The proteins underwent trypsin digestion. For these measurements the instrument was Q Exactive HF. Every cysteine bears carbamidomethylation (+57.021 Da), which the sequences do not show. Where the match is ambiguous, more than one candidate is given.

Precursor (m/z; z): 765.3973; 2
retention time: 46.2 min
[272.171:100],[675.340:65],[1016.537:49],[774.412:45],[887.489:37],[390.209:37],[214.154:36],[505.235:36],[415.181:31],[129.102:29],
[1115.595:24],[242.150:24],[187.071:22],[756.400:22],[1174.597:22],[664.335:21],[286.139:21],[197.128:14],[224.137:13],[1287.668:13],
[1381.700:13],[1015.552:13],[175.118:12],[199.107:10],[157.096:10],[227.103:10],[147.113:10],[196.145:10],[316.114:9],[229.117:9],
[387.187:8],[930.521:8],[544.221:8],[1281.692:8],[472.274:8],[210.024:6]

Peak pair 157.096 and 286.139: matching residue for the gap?
The gap amounts to 129.043; the matching residue is glutamate (E) at residue mass 129.043.

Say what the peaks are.
ion	m/z
a2	129.102
b2	157.096
y1	175.118
int(GE)	187.071
int(EV)	229.117
b3	286.139
int(GEE)	316.114
a4	387.187
b4	415.181
y4	505.235
y6	675.340
y7	774.412
y8	887.489
y9	1016.537
y10	1115.595

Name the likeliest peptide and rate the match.
- VGEEVEIVGINDTR [probable]

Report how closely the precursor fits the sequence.
theoretical_mz=765.3939; error=+4.4 ppm.

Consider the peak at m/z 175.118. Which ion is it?
m/z 175.118 corresponds to y1, i.e. the last residue (R), charge 1+.